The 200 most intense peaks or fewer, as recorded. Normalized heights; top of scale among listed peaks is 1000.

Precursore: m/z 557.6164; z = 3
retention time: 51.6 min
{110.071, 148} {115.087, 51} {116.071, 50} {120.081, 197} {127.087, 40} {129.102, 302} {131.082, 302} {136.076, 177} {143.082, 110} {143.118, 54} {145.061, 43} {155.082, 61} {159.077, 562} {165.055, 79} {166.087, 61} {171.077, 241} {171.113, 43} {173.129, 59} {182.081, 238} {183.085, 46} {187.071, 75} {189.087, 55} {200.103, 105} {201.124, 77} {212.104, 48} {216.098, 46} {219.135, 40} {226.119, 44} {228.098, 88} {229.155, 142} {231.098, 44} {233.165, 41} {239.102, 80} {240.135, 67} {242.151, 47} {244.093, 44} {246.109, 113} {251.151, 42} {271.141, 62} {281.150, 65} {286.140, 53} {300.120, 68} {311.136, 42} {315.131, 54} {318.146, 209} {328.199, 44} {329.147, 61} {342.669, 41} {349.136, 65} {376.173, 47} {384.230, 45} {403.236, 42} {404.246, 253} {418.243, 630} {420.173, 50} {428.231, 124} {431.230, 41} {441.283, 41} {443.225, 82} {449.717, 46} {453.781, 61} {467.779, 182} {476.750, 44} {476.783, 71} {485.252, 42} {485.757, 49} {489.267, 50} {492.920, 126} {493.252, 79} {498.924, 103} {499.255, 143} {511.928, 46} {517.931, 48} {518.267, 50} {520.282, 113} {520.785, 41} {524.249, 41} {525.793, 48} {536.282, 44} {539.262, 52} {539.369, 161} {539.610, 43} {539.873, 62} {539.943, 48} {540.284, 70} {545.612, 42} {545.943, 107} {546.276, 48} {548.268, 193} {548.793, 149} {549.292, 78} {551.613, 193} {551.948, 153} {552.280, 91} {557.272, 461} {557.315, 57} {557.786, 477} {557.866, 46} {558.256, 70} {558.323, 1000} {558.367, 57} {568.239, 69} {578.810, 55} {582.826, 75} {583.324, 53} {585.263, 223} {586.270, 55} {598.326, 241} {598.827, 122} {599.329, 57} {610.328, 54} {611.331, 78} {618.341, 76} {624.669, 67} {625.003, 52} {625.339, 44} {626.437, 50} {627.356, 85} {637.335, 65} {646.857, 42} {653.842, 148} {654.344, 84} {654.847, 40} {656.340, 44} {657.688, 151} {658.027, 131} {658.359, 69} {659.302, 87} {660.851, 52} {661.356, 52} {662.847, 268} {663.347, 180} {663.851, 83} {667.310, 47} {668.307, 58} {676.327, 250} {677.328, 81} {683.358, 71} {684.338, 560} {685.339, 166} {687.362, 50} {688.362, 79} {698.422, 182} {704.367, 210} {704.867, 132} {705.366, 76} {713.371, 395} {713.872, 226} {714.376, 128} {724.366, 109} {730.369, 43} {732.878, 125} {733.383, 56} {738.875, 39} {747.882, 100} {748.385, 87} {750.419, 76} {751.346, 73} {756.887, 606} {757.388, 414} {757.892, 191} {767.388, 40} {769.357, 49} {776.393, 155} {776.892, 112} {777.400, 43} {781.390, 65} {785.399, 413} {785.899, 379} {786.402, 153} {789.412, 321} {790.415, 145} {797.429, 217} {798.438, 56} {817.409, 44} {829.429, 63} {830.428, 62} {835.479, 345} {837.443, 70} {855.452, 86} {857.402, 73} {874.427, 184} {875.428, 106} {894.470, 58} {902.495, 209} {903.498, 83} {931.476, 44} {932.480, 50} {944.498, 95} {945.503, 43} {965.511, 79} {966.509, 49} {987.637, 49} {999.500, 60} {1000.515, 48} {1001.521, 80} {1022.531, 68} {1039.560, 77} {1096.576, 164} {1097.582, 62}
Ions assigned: 349.136 y4, 420.173 y5, 548.268 y6, 676.327 y7, 789.412 y8, 902.495 y9, 1039.560 y10, 520.282 y10²⁺, 1096.576 y11, 548.793 y11²⁺, 598.326 y12²⁺, 662.847 y13²⁺, 713.371 y14²⁺, 756.887 y15²⁺, 785.399 y16²⁺, 159.077 b2, 246.109 b3, 659.302 y7-NH3, 1022.531 y10-NH3, 540.284 y11-NH3²⁺, 653.842 y13-H2O²⁺, 704.367 y14-H2O²⁺, 747.882 y15-H2O²⁺, 776.393 y16-H2O²⁺, 228.098 b3-H2O, 329.147 b4-H2O, 376.173 b8-H2O²⁺, 131.082 a2, 551.613 precursor-H2O³⁺, 115.087 int. AA-CO, 143.082 int. AA, 145.061 int. GS, 171.077 int. ST-H2O, 189.087 int. ST, 200.103 int. AAG, 231.098 int. TE, 242.151 int. IQ, 244.093 int. AGD, 251.151 int. HL, 286.140 int. EVG, 315.131 int. AAGD, 328.199 int. QKA, 441.283 int. IQKA, 110.071 imm(H), 520.785 y10²⁺ 13C, 549.292 y11²⁺ 13C, 551.948 precursor-H2O³⁺ 13C, 552.280 precursor-H2O³⁺ 13C2, 598.827 y12²⁺ 13C, 599.329 y12²⁺ 13C2, 654.344 y13-H2O²⁺ 13C, 654.847 y13-H2O²⁺ 13C2, 663.347 y13²⁺ 13C, 663.851 y13²⁺ 13C2, 677.328 y7 13C, 704.867 y14-H2O²⁺ 13C, 705.366 y14-H2O²⁺ 13C2, 713.872 y14²⁺ 13C, 714.376 y14²⁺ 13C2, 748.385 y15-H2O²⁺ 13C, 757.388 y15²⁺ 13C, 757.892 y15²⁺ 13C2, 776.892 y16-H2O²⁺ 13C, 777.400 y16-H2O²⁺ 13C2, 785.899 y16²⁺ 13C, 786.402 y16²⁺ 13C2, 790.415 y8 13C, 903.498 y9 13C, 1097.582 y11 13C
Sequences that fit:
- TGSTEVGHLIQKAAGDS, 99%
Mods: none
Molecular formula: C69H115N21O27
Calculated mass: 1669.8271 Da
Precursor error: +0.1 ppm
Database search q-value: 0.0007
From protein: Aldehyde dehydrogenase X, mitochondrial (ALDH1B1, P30837)
Taxon: Homo sapiens
Precursor neutral mass: 1669.827 Da
Residues the ladder does not order: A14-S17

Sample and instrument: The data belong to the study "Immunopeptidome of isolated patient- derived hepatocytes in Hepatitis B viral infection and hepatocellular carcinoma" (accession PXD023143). organism=Homo sapiens. Recorded for this sample: extract: HLA-I bound peptides (immunoprecipitation). The workflow contained no protease digestion step. How were the spectra acquired? On Orbitrap Fusion Lumos, using HCD.